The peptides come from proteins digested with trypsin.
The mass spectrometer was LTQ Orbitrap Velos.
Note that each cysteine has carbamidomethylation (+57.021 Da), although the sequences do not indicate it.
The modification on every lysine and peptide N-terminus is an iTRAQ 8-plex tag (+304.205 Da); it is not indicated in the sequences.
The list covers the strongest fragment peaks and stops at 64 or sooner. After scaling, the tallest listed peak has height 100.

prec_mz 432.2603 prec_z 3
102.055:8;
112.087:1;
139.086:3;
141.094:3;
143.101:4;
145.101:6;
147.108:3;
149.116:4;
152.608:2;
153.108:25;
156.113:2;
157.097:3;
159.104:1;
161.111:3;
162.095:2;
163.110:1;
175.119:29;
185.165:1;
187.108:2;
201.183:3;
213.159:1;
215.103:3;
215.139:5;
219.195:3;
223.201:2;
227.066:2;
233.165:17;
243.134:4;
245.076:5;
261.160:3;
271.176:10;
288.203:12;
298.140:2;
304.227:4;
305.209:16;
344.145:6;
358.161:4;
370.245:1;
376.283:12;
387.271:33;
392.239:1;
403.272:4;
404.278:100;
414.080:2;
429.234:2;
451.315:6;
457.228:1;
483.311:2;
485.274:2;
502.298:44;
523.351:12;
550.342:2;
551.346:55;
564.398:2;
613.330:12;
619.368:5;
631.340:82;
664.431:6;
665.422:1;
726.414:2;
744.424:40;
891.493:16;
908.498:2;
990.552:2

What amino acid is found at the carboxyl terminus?
Arginine, symbol R.

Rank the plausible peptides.
VFLEN[+0.9840]VIR [0.99]

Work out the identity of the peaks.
{"102.055": "imm E", "112.087": "imm R-NH3", "175.119": "y1+", "185.165": "int(VI-CO)", "187.108": "int(N[+0.9840]V-CO)", "213.159": "int(VI)", "215.103": "int(N[+0.9840]V)", "215.139": "int(LE-CO)", "227.066": "int(EN[+0.9840]-H2O)", "233.165": "int(FL-CO)", "243.134": "int(LE)", "245.076": "int(EN[+0.9840])", "261.160": "int(FL)", "271.176": "y2-NH3+", "288.203": "y2+", "344.145": "int(EN[+0.9840]V)", "358.161": "int(LEN[+0.9840])", "370.245": "y3-NH3+", "376.283": "a1+", "387.271": "y3+", "404.278": "b1+", "457.228": "int(LEN[+0.9840]V)", "485.274": "y4-NH3+", "502.298": "y4+", "523.351": "a2+", "551.346": "b2+", "613.330": "y5-H2O+", "631.340": "y5+", "664.431": "b3+", "726.414": "y6-H2O+", "744.424": "y6+", "891.493": "y7+", "908.498": "b5+", "990.552": "b6-NH3+"}

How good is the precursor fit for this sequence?
Error in ppm: -0.7 (calculated m/z 432.2606).

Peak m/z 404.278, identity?
m/z 404.278, ion b1+, the first residue (V), charge 1+.